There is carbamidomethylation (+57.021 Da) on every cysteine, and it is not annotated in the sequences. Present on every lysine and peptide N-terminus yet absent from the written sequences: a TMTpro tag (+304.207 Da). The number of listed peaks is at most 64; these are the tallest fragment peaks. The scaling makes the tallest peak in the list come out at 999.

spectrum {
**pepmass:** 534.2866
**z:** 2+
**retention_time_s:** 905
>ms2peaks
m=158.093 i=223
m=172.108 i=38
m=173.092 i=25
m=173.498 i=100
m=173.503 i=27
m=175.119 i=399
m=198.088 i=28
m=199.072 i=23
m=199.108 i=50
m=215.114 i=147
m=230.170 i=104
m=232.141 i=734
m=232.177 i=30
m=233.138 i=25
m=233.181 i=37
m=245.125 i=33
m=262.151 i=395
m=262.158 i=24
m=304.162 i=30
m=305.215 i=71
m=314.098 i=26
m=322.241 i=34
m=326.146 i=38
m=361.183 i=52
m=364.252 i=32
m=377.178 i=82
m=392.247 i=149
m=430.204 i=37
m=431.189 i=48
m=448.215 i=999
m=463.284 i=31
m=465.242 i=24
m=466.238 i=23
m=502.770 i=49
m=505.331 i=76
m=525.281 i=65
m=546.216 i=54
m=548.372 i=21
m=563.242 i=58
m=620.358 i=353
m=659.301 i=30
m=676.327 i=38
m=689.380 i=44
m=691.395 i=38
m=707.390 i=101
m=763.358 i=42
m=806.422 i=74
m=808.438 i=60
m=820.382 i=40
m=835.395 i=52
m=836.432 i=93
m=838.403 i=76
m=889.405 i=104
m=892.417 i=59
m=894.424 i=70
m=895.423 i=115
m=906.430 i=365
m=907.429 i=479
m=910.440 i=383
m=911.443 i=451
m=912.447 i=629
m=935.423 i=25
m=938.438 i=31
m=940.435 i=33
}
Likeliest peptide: SLDSEGR
Chance of being right: 50%
Alternatives: SIDSEGR, 50%
Neutral mass: 1066.559 Da
Fragment matches (first sequence):
* 448.215 = y4+
* 232.141 = y2+
* 175.119 = y1+
* 620.358 = b3+
* 158.093 = y1-NH3+
* 392.247 = b1+
* 215.114 = y2-NH3+
* 707.390 = b4+
* 836.432 = b5+
* 505.331 = b2+
* 305.215 = cleaved tag
* 525.281 = precursor-H2O++
* 808.438 = a5+
* 563.242 = y5+
* 546.216 = y5-NH3+
* 361.183 = y3+
* 431.189 = y4-NH3+
* 689.380 = b4-H2O+
* 676.327 = y6+
* 430.204 = y4-H2O+
* 364.252 = a1+
* 659.301 = y6-NH3+

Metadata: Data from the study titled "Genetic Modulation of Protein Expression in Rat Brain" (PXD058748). Biological source: Rattus norvegicus. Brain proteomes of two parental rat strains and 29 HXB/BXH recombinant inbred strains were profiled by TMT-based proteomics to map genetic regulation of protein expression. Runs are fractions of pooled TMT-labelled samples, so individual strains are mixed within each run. Experimental condition: material: whole brain. The protein sample was treated with trypsin for digestion. The measurements used Orbitrap Fusion as the mass spectrometer and HCD for fragmentation.